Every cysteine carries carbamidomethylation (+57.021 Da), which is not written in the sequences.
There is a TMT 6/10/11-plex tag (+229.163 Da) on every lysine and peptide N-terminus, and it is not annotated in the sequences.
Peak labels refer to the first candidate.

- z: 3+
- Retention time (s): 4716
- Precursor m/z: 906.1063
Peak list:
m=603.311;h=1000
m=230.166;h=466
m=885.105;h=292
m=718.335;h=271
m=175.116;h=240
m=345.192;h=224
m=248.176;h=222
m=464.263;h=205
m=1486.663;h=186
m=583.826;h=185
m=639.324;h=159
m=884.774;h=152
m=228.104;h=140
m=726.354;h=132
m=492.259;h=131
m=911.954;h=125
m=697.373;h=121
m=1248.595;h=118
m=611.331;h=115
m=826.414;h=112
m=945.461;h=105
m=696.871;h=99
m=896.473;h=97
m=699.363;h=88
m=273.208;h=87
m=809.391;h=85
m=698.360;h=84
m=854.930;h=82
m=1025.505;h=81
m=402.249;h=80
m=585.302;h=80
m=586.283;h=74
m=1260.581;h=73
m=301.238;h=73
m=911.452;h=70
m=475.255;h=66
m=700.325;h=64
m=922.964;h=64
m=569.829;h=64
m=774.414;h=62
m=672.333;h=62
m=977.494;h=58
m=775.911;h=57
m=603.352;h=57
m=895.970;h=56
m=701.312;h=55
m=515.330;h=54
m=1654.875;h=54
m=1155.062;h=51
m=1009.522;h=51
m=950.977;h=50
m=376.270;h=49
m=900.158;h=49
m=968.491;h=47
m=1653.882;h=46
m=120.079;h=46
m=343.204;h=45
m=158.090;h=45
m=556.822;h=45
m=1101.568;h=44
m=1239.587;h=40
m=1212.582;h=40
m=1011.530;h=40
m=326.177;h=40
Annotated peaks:
| m/z | ion |
|---|---|
| 603.311 | y5 |
| 230.166 | cleaved tag |
| 885.105 | precursor-CH4SO^3+i |
| 718.335 | y6 |
| 175.116 | y1 |
| 345.192 | b1 |
| 464.263 | a2 |
| 1486.663 | y12 |
| 639.324 | b3 |
| 884.774 | precursor-CH4SO^3 |
| 726.354 | b4 |
| 492.259 | b2 |
| 611.331 | a3 |
| 945.461 | y8 |
| 809.391 | b5-CH4SO |
| 698.360 | a4 |
| 585.302 | y5-H2O |
| 586.283 | y5-NH3 |
| 1260.581 | y10 |
| 475.255 | y4 |
| 700.325 | y6-H2O |
| 701.312 | y6-NH3 |
| 120.079 | immonium F |
| 158.090 | y1-NH3 |
Candidate peptides: {"DFFSM(ox)KPEWENLN(deam)QSNVR": 0.99}
Mods: oxidation on M5 and deamidation on N13 | Molecular formula: C115[13C]8H184N28[15N]2O37S | Monoisotopic mass: 2715.3368 Da | Bond coverage: 11 of 17 | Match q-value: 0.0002 | Species: Mus musculus | Neutral mass: 2715.297 Da | Order not fixed by the main ion series: M5-K6, P7-E8, W9-E10, N11-L12, S15-V17

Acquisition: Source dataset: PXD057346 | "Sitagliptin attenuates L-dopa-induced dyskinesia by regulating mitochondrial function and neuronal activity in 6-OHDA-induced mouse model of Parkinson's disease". Sampled organism(s): Mus musculus. Recorded for this sample: run type: fraction series; material: striatum; mixed conditions: vehicle + L-dopa and sitagliptin + L-dopa; fraction: fraction 07. Proteins were subjected to digestion with trypsin. These are HCD spectra acquired on Orbitrap Exploris 240.